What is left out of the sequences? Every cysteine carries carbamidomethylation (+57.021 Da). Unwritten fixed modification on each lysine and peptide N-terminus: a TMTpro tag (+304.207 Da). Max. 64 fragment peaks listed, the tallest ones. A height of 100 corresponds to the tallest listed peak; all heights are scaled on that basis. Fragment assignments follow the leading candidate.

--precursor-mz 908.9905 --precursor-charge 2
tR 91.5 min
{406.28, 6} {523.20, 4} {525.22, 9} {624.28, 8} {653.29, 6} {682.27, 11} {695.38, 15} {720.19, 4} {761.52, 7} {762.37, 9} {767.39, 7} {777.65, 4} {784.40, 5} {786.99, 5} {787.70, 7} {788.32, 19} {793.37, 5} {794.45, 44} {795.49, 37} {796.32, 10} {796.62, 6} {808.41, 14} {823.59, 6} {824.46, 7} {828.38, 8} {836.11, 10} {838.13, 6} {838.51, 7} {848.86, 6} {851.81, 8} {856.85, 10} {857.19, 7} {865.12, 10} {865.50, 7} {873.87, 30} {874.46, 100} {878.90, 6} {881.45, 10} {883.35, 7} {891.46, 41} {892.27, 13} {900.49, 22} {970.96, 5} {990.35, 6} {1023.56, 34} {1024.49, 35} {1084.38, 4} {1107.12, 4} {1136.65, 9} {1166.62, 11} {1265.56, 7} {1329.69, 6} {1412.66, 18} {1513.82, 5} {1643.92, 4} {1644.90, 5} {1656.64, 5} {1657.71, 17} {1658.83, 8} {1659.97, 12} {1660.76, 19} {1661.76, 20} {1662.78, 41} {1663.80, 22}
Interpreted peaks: y8 794.45 | b1 +T 406.28 | b3 +FE 682.27 | b6 +LLD 1023.56 | b4-H2O 777.65 | a2 525.22 | a4 767.39
What it could be:
  TFELLDAAYASGVR	0.90
PTMs: only the fixed ones
Calculated mass: 1815.9692 Da
Mass error: -1.5 ppm
Cleavages seen: 3 of 13
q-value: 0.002
Protein match: L-fuco-beta-pyranose dehydrogenase (KY5_1356c, A0A291Q4I1)
Protein's organism: Streptomyces formicae
Observed mass: 1815.966 Da
Stretches of unproven order: F2-E3, L4-D6, A7-R14

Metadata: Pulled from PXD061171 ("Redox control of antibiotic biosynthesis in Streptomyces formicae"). Species: Streptomyces formicae. Proteins were cut into peptides with trypsin. Instrument: Orbitrap Eclipse (fragmentation by CID). MS2 resolution: low (0.5 m/z tolerance).